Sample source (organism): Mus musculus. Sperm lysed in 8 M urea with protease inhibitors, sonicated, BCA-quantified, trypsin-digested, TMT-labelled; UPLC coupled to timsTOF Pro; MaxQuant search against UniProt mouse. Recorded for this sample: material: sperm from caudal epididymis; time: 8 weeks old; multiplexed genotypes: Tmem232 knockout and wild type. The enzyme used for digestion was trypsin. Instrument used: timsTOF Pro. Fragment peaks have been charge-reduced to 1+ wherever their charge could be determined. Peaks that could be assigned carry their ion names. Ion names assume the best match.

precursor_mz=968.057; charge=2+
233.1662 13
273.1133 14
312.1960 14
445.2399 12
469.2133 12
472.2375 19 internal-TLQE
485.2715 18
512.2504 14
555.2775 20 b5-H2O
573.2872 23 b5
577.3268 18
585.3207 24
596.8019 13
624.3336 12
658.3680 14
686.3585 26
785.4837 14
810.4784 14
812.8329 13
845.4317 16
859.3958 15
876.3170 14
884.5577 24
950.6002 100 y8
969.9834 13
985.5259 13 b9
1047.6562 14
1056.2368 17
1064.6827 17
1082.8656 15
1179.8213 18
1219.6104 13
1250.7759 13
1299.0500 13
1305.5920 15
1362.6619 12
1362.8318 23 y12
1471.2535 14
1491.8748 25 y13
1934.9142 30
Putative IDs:
* TTLQELN(deam)AIPPILELLR (60%)
* another sequence or form (40%)
Observed mass: 1934.099 Da